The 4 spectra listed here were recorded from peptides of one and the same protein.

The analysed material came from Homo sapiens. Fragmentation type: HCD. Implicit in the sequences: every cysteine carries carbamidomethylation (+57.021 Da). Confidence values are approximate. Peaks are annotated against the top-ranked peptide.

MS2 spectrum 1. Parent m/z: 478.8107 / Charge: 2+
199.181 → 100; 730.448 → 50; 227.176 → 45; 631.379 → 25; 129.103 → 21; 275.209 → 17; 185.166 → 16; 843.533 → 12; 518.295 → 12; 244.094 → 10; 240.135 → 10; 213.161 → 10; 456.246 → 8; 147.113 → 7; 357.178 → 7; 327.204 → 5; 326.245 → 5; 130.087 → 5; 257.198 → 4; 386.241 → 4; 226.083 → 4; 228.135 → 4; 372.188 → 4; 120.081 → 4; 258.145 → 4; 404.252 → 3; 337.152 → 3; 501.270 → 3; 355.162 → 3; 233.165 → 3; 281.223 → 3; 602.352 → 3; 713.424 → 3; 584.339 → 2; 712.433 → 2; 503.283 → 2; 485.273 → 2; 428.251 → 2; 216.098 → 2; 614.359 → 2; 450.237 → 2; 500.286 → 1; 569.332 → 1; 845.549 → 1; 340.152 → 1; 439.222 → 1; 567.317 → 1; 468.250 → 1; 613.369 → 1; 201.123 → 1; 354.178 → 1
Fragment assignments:
- 199.181: a2
- 730.448: y6
- 227.176: b2
- 631.379: y5
- 129.103: y1-H2O
- 275.209: y2
- 185.166: internal LV-CO
- 843.533: y7
- 518.295: y4
- 244.094: internal NE
- 240.135: internal EK-H2O
- 213.161: internal LV
- 456.246: internal VLNE
- 147.113: y1
- 357.178: internal LNE
- 327.204: internal VLN
- 326.245: b3
- 130.087: y1-NH3
- 257.198: y2-H2O
- 386.241: y3-H2O
- 226.083: internal NE-H2O
- 228.135: internal LN
- 372.188: internal NEK
- 258.145: internal EK
- 404.252: y3
- 501.270: y4-NH3
- 713.424: y6-NH3
- 712.433: y6-H2O
- 485.273: internal LNEK
- 216.098: internal NE-CO
- 614.359: y5-NH3
- 500.286: y4-H2O
- 613.369: y5-H2O
- 354.178: internal NEK-H2O
Call: ILVLNEKK, 99%

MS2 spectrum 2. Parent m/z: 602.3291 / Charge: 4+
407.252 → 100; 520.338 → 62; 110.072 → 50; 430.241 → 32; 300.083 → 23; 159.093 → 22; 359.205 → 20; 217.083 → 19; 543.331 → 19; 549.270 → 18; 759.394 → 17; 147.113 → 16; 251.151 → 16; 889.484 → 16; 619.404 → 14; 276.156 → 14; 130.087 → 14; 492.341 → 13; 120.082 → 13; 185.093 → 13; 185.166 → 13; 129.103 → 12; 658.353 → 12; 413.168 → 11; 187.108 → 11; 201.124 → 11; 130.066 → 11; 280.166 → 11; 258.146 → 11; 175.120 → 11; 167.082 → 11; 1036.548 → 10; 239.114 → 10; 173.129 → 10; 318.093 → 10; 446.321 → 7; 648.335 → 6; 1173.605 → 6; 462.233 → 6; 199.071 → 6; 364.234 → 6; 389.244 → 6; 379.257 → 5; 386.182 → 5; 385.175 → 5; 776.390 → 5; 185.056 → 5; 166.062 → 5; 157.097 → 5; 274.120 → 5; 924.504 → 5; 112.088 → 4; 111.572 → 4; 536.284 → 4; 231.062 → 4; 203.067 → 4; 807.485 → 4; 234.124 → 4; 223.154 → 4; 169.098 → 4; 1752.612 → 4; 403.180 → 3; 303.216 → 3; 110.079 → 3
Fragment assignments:
- 407.252: b3
- 520.338: b4
- 110.072: immonium H
- 159.093: immonium W
- 217.083: internal SE
- 549.270: y4
- 147.113: y1
- 251.151: internal IH
- 889.484: y7
- 619.404: b5
- 276.156: y2
- 130.087: y1-NH3
- 492.341: a4
- 120.082: immonium F
- 185.093: internal PS
- 129.103: y1-H2O
- 187.108: internal VS
- 201.124: internal SI
- 130.066: y2-NH3 2+
- 258.146: y2-H2O
- 167.082: internal PS-H2O
- 1036.548: y8
- 239.114: internal TH
- 173.129: internal SI-CO
- 648.335: y5
- 1173.605: y9
- 462.233: y3
- 199.071: internal SE-H2O
- 364.234: internal IHL
- 389.244: b3-H2O
- 379.257: a3
- 386.182: internal THF
- 776.390: y6
- 157.097: internal PS-CO
- 274.120: internal SW
- 112.088: immonium R-NH3
- 536.284: internal PSITH
- 223.154: internal IH-CO
- 169.098: internal VS-H2O
Call: RIHLVSEPSITHFLQVSWEK, 99%
Likely interfering peptide: DDSIISSLDVTDIAPSR [z=3] - y1 175.120, b2 231.062, b3 318.093, y3 359.205, y4 430.241, y6 658.353

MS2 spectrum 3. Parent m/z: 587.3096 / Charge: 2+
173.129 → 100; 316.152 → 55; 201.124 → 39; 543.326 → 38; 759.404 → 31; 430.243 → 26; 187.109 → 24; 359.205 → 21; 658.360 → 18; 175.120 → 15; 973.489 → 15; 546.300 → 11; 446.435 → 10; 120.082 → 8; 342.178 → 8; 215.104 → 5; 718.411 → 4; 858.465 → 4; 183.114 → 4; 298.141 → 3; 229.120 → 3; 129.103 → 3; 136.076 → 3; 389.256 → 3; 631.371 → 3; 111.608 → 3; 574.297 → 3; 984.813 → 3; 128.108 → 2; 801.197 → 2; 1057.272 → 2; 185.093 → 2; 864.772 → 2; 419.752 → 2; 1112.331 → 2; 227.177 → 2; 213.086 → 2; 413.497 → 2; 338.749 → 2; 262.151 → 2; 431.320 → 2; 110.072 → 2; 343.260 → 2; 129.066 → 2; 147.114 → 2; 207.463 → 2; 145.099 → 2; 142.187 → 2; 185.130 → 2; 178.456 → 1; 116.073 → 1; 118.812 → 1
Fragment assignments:
- 173.129: a2
- 316.152: b3
- 201.124: b2
- 543.326: y5
- 759.404: y7
- 430.243: y4
- 187.109: internal DV-CO
- 359.205: y3
- 658.360: y6
- 175.120: y1
- 973.489: y9
- 342.178: y3-NH3
- 215.104: internal DV
- 858.465: y8
- 183.114: b2-H2O
- 298.141: b3-H2O
- 229.120: internal LD
- 185.093: internal PS
- 262.151: y2
- 185.130: internal IA
Call: SLDVTDIAPSR, 99%

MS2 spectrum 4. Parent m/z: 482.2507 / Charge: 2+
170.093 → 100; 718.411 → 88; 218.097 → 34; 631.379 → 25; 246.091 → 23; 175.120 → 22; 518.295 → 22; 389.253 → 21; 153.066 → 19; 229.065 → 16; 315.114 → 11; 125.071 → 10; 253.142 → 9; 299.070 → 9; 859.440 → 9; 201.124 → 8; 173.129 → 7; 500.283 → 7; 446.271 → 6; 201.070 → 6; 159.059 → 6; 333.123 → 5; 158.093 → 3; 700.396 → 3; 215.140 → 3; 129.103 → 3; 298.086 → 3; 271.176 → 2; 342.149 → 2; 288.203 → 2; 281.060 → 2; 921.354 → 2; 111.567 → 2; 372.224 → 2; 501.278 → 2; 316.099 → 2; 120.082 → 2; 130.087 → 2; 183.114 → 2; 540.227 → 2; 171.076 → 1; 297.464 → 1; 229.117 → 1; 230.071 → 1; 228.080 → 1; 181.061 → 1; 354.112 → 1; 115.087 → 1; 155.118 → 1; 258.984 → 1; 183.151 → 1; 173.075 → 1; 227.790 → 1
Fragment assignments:
- 718.411: y6
- 218.097: a2
- 631.379: y5
- 246.091: b2
- 175.120: y1
- 518.295: y4
- 389.253: y3
- 229.065: b2-NH3
- 315.114: b3-H2O
- 201.124: internal SL
- 173.129: internal SL-CO
- 500.283: y4-H2O
- 333.123: b3
- 158.093: y1-NH3
- 700.396: y6-H2O
- 215.140: internal TL
- 271.176: y2-NH3
- 288.203: y2
- 372.224: y3-NH3
- 316.099: b3-NH3
- 183.114: internal SL-H2O
- 228.080: b2-H2O
Call: NMSLETLR, 99%

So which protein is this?
DNA repair protein XRCC4 (XRCC4, Q13426).

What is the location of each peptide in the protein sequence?
RIHLVSEPSITHFLQVSWEK (7-26), ILVLNEKK (181-188), SLDVTDIAPSR (260-270), NMSLETLR (318-325).

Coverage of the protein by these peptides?
Coverage by residue: 47 of 336 (14%).